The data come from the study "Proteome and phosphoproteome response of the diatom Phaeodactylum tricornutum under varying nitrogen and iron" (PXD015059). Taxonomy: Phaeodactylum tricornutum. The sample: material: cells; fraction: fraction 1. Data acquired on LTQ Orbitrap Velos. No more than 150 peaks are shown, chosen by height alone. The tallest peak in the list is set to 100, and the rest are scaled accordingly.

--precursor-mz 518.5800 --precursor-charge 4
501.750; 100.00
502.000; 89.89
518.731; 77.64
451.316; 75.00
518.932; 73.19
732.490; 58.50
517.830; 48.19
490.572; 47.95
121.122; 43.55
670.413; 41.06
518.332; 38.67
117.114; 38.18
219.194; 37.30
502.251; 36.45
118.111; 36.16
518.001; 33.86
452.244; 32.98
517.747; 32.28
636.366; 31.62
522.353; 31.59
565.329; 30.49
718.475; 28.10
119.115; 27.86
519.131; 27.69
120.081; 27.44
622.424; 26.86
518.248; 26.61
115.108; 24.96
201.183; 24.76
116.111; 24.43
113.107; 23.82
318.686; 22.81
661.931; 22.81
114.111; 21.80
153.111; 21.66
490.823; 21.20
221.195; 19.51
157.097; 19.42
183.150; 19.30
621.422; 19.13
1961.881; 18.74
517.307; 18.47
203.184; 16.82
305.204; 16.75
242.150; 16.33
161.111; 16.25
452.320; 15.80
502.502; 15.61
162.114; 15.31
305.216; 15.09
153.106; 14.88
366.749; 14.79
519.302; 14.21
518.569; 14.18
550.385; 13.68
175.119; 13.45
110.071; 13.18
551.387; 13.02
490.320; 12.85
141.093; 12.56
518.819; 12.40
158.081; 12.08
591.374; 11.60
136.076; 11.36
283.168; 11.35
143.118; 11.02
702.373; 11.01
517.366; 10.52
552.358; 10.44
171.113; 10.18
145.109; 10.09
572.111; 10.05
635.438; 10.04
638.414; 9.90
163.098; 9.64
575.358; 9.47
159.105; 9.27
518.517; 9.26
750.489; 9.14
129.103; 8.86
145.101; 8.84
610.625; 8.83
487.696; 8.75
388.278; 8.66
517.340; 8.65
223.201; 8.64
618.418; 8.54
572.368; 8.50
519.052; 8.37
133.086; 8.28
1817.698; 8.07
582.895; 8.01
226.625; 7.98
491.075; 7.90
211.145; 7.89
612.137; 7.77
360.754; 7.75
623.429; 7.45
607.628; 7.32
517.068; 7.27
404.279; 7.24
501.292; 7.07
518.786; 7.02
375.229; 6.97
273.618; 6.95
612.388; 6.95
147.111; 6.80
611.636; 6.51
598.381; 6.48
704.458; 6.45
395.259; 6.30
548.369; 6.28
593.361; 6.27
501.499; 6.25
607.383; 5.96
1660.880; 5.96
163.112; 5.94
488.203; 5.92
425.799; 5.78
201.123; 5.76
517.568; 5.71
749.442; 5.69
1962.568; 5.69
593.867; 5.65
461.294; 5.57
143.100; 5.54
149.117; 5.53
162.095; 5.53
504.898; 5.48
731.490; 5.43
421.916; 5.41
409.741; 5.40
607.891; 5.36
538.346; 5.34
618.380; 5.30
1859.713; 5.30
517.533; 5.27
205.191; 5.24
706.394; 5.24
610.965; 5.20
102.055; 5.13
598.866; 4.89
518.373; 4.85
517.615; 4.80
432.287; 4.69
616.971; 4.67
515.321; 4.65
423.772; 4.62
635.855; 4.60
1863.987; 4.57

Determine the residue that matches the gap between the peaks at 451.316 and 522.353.
Gap: 71.037 | Match: alanine (A) | Residue mass: 71.037

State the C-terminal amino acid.
K (lysine).

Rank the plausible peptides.
(+304.21)-M(+15.99)LALSAK(+304.21)PIAK(+304.21)
Confidence in the match: 99%

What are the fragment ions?
reporter 113.107; reporter 114.111; reporter 115.108; reporter 116.111; reporter 117.114; reporter 118.111; reporter 119.115; reporter 121.122; whole tag 305.216; y(4)++ 366.749; y(1) 451.316; b(1) 452.244; y(1) iso1 452.320; y(2) 522.353; b(2) 565.329; b(3)-CH4SO 572.368; y(5)++ 582.895; int SAK(+304.21) 591.374; y(6)++ 618.418; y(3) 635.438; b(3) 636.366; y(7)++ 661.931; b(7)++ 670.413; int LSAK(+304.21) 704.458; y(8)++ 718.475; y(4) 732.490; b(4) 749.442

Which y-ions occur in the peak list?
y1, y2, y3, y4, y5, y6, y7 and y8.

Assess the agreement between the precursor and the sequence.
Theory gives m/z 518.5824; the error is then -4.5 ppm.